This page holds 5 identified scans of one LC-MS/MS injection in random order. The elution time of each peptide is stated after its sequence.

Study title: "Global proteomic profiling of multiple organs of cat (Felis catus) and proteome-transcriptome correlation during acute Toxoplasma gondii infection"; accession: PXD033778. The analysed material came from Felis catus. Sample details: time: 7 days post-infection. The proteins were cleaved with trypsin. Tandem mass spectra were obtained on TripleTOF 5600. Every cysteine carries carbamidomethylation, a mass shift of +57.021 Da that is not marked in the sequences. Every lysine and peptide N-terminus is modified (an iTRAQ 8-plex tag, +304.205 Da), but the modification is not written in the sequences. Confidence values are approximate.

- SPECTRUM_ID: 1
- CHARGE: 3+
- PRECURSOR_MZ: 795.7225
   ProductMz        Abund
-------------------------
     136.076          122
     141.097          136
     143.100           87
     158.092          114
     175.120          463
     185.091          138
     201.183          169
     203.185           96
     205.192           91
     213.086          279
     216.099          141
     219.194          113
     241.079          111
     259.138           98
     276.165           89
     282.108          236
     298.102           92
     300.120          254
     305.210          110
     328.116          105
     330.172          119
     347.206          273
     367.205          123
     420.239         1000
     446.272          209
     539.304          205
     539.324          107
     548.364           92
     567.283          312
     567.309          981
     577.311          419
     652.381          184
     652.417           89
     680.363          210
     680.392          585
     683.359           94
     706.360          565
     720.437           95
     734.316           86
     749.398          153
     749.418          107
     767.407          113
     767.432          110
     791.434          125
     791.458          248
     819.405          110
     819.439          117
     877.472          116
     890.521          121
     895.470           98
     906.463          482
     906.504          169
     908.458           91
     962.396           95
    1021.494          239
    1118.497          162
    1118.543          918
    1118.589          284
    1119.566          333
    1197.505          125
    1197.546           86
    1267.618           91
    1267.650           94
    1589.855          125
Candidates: {"DFLSQEGADPDSIEMVATR": "secure"}
Peak annotations: 175.12 y1 +R, 276.17 y2 +T, 347.21 y3 +A, 446.27 y4 +V, 577.31 y5 +M, 706.36 y6 +E, 819.44 y7 +I, 906.46 y8 +S, 1021.49 y9 +D, 1118.54 y10 +P, 420.24 b1 +D, 567.31 b2 +F, 680.39 b3 +L, 767.43 b4 +S, 895.47 b5 +Q, 1267.62 b9, 158.09 y1-NH3, 259.14 y2-NH3, 330.17 y3-NH3, 749.42 b4-H2O, 877.47 b5-H2O, 539.30 a2, 185.09 DP-CO internal, 213.09 DP internal, 216.10 SQ internal, 282.11 PDS-H2O internal, 300.12 PDS internal, 328.12 DPD internal, 305.21 tag ion
Elution time: 38.0 minutes

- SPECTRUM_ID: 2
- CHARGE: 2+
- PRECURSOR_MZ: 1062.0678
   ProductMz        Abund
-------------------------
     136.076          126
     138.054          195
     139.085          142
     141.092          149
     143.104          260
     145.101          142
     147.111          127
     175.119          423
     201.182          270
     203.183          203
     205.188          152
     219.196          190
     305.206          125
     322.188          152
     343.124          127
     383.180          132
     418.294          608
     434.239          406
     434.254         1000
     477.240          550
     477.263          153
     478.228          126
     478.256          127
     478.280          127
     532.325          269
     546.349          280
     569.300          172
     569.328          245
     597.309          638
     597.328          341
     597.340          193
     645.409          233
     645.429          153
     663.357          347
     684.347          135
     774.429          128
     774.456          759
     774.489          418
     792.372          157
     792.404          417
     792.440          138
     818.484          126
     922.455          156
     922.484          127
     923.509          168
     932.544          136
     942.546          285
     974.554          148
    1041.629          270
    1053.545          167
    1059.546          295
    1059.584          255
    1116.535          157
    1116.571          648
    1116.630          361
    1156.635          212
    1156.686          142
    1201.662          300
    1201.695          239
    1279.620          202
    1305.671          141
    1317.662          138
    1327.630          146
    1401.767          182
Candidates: {"EYPIDVQSNQLPFLR": "secure"}
Peak annotations: 175.12 y1 +R, 532.33 y4 +PFL, 645.41 y5 +L, 974.55 y8 +SNQ, 1201.66 y10 +VQ, 434.25 b1 +E, 922.48 b5, 569.33 a2, 136.08 immonium Y
Elution time: 44.3 minutes

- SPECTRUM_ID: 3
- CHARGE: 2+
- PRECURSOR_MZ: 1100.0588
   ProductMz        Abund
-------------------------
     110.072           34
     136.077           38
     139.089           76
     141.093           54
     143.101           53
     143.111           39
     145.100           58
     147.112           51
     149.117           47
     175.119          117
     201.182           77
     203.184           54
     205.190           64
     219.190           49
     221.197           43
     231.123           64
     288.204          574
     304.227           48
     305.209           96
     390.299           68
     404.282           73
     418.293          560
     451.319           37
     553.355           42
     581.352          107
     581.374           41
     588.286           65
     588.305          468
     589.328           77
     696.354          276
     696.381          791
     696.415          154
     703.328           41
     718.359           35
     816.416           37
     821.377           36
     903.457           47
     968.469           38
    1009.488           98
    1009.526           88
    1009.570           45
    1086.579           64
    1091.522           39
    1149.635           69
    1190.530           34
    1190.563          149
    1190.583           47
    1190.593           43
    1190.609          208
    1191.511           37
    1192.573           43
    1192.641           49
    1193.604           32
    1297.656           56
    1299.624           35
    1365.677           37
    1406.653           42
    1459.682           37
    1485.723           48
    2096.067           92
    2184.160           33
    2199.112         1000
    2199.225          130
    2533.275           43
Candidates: {"LYDPTDGMVSIDGQDIR": "probable"}
Peak annotations: 175.12 y1 +R, 288.20 y2 +I, 588.31 y5 +GQD, 703.33 y6 +D, 816.42 y7 +I, 903.46 y8 +S, 1190.58 y11 +GMV, 1406.65 y13 +TD, 418.29 b1 +L, 581.35 b2 +Y, 696.38 b3 +D, 1009.53 b6 +PTD, 1485.72 y14-H2O, 1365.68 b10-H2O, 390.30 a1, 553.36 a2, 1091.52 prec-NH3++, 136.08 immonium Y, 305.21 tag ion
Elution time: 39.8 minutes

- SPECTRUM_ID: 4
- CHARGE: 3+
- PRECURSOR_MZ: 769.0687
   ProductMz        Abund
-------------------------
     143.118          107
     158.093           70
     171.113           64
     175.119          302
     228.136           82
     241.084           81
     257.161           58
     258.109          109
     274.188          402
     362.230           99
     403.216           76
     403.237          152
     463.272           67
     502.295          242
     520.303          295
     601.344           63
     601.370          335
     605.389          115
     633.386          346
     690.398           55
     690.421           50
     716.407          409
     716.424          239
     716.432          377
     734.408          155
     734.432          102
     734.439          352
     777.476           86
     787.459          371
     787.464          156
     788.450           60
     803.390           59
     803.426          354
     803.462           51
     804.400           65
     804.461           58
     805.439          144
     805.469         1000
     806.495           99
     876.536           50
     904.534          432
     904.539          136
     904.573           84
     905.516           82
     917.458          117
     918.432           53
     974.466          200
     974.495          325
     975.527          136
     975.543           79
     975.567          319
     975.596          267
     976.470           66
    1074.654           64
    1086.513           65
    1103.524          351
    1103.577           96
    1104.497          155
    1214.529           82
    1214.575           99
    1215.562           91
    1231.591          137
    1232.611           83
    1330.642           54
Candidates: {"GTGLTAVAVQEGNSDVVEVR": "probable"}
Peak annotations: 175.12 y1 +R, 274.19 y2 +V, 403.24 y3 +E, 502.30 y4 +V, 601.37 y5 +V, 716.41 y6 +D, 803.43 y7 +S, 917.46 y8 +N, 974.50 y9 +G, 1103.52 y10 +E, 1231.59 y11 +Q, 1330.64 y12 +V, 362.23 b1 +G, 520.30 b3 +TG, 633.39 b4 +L, 734.43 b5 +T, 805.47 b6 +A, 904.54 b7 +V, 975.57 b8 +A, 1074.65 b9 +V, 158.09 y1-NH3, 257.16 y2-NH3, 1086.51 y10-NH3, 1214.58 y11-NH3, 716.42 b5-H2O, 787.46 b6-H2O, 605.39 a4, 777.48 a6, 143.12 GL-CO internal, 171.11 GL internal, 228.14 VQ internal, 258.11 QE internal
Elution time: 32.5 minutes

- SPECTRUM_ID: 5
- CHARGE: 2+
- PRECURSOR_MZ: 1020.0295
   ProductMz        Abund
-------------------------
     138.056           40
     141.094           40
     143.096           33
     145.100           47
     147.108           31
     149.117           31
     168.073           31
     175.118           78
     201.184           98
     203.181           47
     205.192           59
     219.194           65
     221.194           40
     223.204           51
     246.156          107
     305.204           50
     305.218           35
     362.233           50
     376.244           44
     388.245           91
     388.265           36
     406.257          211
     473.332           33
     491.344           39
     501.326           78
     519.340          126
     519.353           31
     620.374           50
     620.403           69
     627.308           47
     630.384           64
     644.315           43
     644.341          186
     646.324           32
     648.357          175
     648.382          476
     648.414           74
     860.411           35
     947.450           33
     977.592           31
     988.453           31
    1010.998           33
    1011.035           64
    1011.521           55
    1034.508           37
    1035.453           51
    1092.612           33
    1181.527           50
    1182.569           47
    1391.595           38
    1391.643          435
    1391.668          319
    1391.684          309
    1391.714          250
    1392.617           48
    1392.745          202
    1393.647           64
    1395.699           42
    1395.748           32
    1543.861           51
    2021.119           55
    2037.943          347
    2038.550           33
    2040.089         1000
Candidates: {"TLEPIFSSSEPTAEAR": "secure"}
Peak annotations: 175.12 y1 +R, 246.16 y2 +A, 644.34 y6, 860.41 y8 +SE, 947.45 y9 +S, 1181.53 y11 +FS, 1391.68 y13 +PI, 406.26 b1 +T, 519.34 b2 +L, 648.38 b3 +E, 1092.61 b7, 1395.75 b10 +SSE, 627.31 y6-NH3, 501.33 b2-H2O, 630.38 b3-H2O, 491.34 a2, 620.40 a3, 1011.04 prec-H2O++, 1011.52 prec-NH3++
Elution time: 34.0 minutes